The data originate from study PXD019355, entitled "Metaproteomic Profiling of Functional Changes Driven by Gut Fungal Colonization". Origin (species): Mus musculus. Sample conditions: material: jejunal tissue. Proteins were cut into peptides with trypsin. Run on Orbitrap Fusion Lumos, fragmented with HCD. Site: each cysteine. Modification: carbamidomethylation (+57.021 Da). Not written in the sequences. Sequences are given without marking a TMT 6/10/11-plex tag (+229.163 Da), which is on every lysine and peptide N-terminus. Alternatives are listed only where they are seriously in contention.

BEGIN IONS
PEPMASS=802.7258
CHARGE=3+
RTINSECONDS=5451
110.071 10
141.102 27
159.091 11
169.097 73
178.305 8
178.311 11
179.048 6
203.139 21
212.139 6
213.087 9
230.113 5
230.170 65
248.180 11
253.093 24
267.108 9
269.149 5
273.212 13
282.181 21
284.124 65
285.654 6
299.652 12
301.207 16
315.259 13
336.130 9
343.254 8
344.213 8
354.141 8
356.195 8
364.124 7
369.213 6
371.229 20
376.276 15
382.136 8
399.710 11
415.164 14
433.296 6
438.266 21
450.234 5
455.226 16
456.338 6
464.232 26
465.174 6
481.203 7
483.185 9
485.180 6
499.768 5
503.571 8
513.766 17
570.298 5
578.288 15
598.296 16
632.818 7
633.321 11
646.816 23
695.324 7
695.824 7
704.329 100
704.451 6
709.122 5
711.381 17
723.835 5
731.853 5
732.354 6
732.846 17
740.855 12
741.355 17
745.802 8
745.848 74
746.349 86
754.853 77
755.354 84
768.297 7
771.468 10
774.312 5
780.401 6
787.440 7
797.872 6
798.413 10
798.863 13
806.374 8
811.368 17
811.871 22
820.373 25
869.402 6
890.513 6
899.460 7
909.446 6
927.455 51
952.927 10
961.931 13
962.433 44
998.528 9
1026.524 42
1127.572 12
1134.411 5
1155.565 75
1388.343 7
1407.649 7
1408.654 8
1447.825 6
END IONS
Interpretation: AHCLSEVEHDTMPADLPAIA
ID confidence: 99%
Precursor error: -0.1 ppm
Share of listed intensity explained: 78%
Cleavages seen: 15 of 19
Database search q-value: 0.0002
Source protein: Albumin (Alb, P07724)
Taxon: Mus musculus
Order not shown by the fragments: P13-D15, P17-A18, I19-A20
Peak annotations: 110.071 = imm. H; 141.102 = PA-CO internal; 169.097 = PA internal; 203.139 = y2; 230.170 = intact tag; 253.093 = HD internal; 267.108 = EH internal; 273.212 = a1; 282.181 = LPA internal; 284.124 = PAD internal; 299.652 = b3^2; 301.207 = b1; 336.130 = HDT-H2O internal; 354.141 = HDT internal; 356.195 = b4^2; 364.124 = EHD-H2O internal; 371.229 = y4; 382.136 = EHD internal; 399.710 = b5^2; 415.164 = MPAD internal; 438.266 = b2; 455.226 = b6-H2O^2; 464.232 = b6^2; 481.203 = VEHD internal; 483.185 = EHDT internal; 485.180 = HDTM internal; 513.766 = b7^2; 570.298 = a3; 578.288 = b8^2; 598.296 = b3; 646.816 = b9^2; 695.324 = b10-H2O^2; 695.824 = b10-H2O^2 M+1; 704.329 = b10^2; 711.381 = b4; 745.848 = b11-H2O^2; 746.349 = b11-H2O^2 M+1; 754.853 = b11^2; 755.354 = b11^2 M+1; 780.401 = b5-H2O; 798.413 = b5; 811.368 = b12-H2O^2; 811.871 = b12-H2O^2 M+1; 820.373 = b12^2; 899.460 = a6; 909.446 = b6-H2O; 927.455 = b6; 952.927 = b15-H2O^2; 961.931 = b15^2; 998.528 = a7; 1026.524 = b7; 1127.572 = a8; 1155.565 = b8; 1407.649 = b10; 1408.654 = b10 M+1